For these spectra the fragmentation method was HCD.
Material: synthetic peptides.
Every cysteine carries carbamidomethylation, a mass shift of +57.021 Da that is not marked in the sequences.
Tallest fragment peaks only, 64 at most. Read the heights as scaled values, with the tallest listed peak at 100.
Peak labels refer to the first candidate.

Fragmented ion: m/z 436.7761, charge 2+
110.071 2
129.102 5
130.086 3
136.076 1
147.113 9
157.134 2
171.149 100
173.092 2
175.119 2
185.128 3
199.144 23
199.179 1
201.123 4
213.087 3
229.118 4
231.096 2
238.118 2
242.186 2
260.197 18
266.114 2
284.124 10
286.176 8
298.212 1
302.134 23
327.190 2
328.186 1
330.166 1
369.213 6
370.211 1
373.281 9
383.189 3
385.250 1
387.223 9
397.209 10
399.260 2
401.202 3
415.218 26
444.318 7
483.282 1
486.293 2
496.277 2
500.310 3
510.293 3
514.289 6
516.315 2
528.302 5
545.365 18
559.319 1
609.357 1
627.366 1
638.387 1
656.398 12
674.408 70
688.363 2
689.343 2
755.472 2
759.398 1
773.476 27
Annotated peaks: 147.11 is y1; 260.20 is y2; 373.28 is y3; 444.32 is y4; 545.37 is y5; 674.41 is y6; 773.48 is y7; 199.14 is b2; 328.19 is b3; 129.10 is y1-H2O; 130.09 is y1-NH3; 242.19 is y2-H2O; 656.40 is y6-H2O; 755.47 is y7-H2O; 171.15 is a2; 157.13 is AL-CO internal; 173.09 is TA internal; 185.13 is AL internal; 201.12 is VE-CO internal; 213.09 is ET-H2O internal; 229.12 is VE internal; 231.10 is ET internal; 284.12 is ETA-H2O internal; 286.18 is TAL internal; 298.21 is ALI internal; 302.13 is ETA internal; 330.17 is VET internal; 399.26 is TALI internal; 401.20 is VETA internal; 415.22 is ETAL internal
Rank 1: VVETALIK, probability 99%
Elemental formula: C40H73N9O12; Share of listed intensity explained: 84%; Residues whose order the peaks leave open: none